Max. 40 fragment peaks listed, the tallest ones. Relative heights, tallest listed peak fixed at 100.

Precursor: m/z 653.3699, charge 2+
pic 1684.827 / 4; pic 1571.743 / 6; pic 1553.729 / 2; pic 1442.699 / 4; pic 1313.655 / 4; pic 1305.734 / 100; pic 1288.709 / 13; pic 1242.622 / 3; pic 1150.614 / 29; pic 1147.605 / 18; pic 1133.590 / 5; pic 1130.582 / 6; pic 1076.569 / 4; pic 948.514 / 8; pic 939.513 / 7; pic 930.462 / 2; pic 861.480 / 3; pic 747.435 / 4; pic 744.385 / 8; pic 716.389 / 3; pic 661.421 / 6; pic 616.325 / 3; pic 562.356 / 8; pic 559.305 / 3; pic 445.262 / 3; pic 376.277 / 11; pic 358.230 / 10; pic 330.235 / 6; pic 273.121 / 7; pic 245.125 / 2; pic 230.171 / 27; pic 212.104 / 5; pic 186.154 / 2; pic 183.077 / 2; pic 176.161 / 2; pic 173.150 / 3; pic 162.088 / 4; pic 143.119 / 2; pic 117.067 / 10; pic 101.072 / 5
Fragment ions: 101.072 = Imm-Q, 230.171 = cleaved tag, 330.235 = a1, 358.230 = b1, 376.277 = y1, 445.262 = b2, 559.305 = b3, 562.356 = y2, 616.325 = b4, 716.389 = a5, 744.385 = b5, 747.435 = y4, 861.480 = y5, 930.462 = b6, 948.514 = y6, 1305.734 = parent
Assignment: (tmt)-QSNGQWK(tmt) - 99%
Elemental formula: C52[13C]8H94N14[15N]2O16
Calculated monoisotopic mass: 1304.7243 Da
Mass error: +0.7 ppm
Cleavages seen: 6 of 6
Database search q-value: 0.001
From protein: Surface antigen domain-containing protein (H16_B1227, Q0K1V7)
Residues: 131-137
Protein's organism: Cupriavidus necator
Observed mass: 1304.725 Da

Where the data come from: Species of origin: Cupriavidus necator H16. Conditions of this sample: strain: H16; material: cells. Protease used: trypsin. Tandem mass spectra were obtained on Q Exactive. Charge deconvolution was applied to those fragments whose charge was readable.